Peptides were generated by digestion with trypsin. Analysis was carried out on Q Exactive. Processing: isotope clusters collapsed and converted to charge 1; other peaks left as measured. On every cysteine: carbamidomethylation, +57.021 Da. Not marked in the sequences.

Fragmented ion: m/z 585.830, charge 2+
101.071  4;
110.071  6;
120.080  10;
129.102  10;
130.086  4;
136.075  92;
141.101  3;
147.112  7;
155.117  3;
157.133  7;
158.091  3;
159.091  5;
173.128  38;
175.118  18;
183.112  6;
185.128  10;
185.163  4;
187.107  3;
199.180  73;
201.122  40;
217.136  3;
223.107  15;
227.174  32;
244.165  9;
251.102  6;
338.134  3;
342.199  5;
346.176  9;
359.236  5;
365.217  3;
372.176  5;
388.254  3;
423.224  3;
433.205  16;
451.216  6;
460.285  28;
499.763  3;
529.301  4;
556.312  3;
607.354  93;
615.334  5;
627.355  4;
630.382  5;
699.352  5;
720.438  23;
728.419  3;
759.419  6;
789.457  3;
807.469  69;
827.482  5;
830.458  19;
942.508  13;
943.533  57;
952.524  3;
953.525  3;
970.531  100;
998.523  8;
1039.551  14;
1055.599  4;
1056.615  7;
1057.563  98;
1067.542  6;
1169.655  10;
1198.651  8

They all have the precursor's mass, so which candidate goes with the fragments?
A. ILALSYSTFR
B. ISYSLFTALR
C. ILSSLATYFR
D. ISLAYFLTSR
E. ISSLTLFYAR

B
Count the b and y ions that match: 3 for A, 10 for B, 3 for C, 4 for D and 4 for E.

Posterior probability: 0.99
Interpreted peaks: y1 at 175.118; y3 at 359.236; y4 at 460.285; y5 at 607.354; y6 at 720.438; y7 at 807.469; y8 at 970.531; y9 at 1057.563; b2 at 201.122; b4 at 451.216; y1-NH3 at 158.091; y7-H2O at 789.457; y8-H2O at 952.524; y9-H2O at 1039.551; b2-H2O at 183.112; b3-H2O at 346.176; b4-H2O at 433.205; a2 at 173.128; a4 at 423.224; int. AL-CO at 157.133; int. AL at 185.128; int. SY-CO at 223.107; int. SY at 251.102; int. SYS at 338.134; immonium F at 120.080; immonium Y at 136.075; y8-H2O isotope at 953.525